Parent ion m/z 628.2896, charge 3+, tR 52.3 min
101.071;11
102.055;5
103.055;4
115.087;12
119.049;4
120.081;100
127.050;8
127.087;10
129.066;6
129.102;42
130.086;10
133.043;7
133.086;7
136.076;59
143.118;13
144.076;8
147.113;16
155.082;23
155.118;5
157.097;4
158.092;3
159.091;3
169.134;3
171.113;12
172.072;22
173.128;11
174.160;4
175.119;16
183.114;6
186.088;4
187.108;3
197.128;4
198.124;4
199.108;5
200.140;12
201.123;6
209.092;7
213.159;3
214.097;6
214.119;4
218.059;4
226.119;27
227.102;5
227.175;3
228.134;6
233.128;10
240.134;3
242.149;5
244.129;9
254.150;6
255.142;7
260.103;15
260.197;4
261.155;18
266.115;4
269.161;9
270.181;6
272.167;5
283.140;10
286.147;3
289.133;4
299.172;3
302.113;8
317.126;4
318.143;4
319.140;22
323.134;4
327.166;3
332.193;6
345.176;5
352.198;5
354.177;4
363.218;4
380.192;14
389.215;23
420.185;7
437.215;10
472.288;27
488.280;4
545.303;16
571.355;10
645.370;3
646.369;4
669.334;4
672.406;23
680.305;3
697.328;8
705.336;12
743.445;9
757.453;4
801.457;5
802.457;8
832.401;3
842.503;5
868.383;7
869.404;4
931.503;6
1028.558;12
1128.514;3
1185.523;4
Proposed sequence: NGFPGPQGPYYC(cam)GVGANK
Confidence: very strong
Mods: carbamidomethylation on C12; Theoretical neutral mass: 1881.8468 Da; Error: +0.1 ppm; Matched intensity: 47%; Observed mass: 1881.847 Da
Peak identities: y1+ +K at 147.113 | y2+ +N at 261.155 | y3+ +A at 332.193 | y4+ +G at 389.215 | y5+ +V at 488.280 | y6+ +G at 545.303 | y7+ +C(cam) at 705.336 | y10+ +PYY at 1128.514 | y11+ +G at 1185.523 | b2+ +NG at 172.072 | b3+ +F at 319.140 | y1-H2O+ at 129.102 | y1-NH3+ at 130.086 | y2-NH3+ at 244.129 | b3-NH3+ at 302.113 | a2+ at 144.076 | GVG internal at 214.119 | VGA internal at 228.134 | GPQ internal at 283.140 | C(cam)GV internal at 317.126 | GPY internal at 318.143 | PGPQ internal at 380.192 | PGPQG internal at 437.215 | imm. Q at 101.071 | imm. F at 120.081 | imm. C(cam) at 133.043 | imm. Y at 136.076

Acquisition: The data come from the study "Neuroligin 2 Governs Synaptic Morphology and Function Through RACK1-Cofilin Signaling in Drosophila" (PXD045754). Source organism: Drosophila melanogaster. The study asks how Drosophila Neuroligin 2 (DNlg2) controls F-actin assembly at the neuromuscular junction. Mass spectrometry was used to find DNlg2-interacting proteins. One experiment used GFP-Trap pull-down of EGFP-tagged DNlg2 against a GFP-only control. The other used GST pull-downs of the extracellular and intracellular DNlg2 fragments incubated with adult fly head lysate. Sample conditions: extract: affinity pull-down. Digest: trypsin. Instrument: Q Exactive; fragmentation: HCD.